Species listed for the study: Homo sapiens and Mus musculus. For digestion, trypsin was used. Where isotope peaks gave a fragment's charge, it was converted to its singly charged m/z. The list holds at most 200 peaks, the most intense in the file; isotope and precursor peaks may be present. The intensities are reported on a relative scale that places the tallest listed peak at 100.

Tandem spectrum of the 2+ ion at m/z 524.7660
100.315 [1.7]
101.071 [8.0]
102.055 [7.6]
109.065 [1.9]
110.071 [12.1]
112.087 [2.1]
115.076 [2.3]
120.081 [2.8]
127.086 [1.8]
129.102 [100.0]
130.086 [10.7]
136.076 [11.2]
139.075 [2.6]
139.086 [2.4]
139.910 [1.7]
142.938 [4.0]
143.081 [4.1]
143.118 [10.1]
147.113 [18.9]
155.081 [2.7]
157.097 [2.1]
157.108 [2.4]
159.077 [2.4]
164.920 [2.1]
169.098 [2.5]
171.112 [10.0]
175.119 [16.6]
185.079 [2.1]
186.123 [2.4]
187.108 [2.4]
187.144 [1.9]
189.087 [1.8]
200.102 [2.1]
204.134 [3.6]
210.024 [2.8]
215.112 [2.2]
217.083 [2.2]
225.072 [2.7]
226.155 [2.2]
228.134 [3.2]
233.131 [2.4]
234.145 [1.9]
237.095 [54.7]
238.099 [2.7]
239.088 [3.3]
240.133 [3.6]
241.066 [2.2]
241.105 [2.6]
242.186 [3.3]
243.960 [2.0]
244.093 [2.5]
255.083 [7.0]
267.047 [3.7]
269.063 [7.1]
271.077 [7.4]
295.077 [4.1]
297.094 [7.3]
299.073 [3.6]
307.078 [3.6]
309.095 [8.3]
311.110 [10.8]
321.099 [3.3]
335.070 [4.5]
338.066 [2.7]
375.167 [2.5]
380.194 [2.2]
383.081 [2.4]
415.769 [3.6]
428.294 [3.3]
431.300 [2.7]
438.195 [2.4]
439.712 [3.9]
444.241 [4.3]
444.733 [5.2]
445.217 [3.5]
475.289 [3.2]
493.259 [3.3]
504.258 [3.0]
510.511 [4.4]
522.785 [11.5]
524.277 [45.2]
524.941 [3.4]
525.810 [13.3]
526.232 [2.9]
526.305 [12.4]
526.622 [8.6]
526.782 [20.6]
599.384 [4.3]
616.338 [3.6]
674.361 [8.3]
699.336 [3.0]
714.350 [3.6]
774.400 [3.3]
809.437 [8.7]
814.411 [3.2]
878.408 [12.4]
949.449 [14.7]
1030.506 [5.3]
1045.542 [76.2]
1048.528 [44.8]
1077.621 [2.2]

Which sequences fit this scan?
VAGM[+15.9949]AVYHGK (0.99)

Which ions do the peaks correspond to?
110.07 imm(H), 129.10 y1-H2O+, 130.09 y1-NH3+, 136.08 imm(Y), 143.12 a2+, 147.11 y1+, 171.11 b2+, 186.12 y2-H2O+, 187.11 y2-NH3+, 204.13 y2+, 228.13 b3+, 375.17 b4+, 439.71 y8++, 504.26 y4+, 674.36 y6+, 878.41 y8+, 949.45 y9+, 1048.53 precursor+